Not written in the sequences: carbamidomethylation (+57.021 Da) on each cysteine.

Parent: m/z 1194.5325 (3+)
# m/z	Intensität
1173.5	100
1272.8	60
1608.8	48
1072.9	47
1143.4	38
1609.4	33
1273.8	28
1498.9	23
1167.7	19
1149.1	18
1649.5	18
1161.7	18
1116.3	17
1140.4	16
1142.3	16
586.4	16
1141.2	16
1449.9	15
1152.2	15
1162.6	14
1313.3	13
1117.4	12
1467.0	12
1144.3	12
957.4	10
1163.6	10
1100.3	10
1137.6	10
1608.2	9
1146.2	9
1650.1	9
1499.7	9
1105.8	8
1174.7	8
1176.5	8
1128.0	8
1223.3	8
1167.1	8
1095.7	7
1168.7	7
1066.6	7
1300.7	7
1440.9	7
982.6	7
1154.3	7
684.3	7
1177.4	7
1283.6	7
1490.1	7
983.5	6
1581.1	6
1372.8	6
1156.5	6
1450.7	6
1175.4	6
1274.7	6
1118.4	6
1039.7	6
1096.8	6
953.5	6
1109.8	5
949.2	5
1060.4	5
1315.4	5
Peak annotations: 586.4 is y5 | 953.5 is y8 | 1066.6 is y9 | 1137.6 is y10 | 1300.7 is y11 | 1039.7 is y18 2+ | 1313.3 is y23 2+ | 1449.9 is y26 2+ | 1581.1 is y28 2+ | 1649.5 is y29 2+ | 1149.1 is y30 3+ | 957.4 is b8 | 1315.4 is b23 2+ | 1372.8 is b24 2+ | 1146.2 is b30 3+ | 1283.6 is y11-NH3 | 1498.9 is b26 2+ or y27-NH3 2+
Peptide candidates: {"HM(+15.99)HFDGTDYGTLLSQQM(+15.99)GMVYALDHDPVENK": "tentative, 60%", "HM(+15.99)HFDGTDYGTLLSQQMGM(+15.99)VYALDHDPVENK": "doubtful, 35%"}
Measured neutral mass: 3580.576 Da

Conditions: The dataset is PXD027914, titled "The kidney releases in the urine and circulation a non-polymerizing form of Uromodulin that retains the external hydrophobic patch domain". Sample origin: Homo sapiens. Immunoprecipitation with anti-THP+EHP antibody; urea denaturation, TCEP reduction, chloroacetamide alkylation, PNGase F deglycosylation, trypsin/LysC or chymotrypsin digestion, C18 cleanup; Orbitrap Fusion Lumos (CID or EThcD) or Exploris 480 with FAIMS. Sample conditions: method: Orbitrap Fusion Lumos, trypsin digest, CID. Digest: trypsin. Precursors were fragmented using CID. Low-resolution MS/MS; allow 0.5 m/z on fragment masses.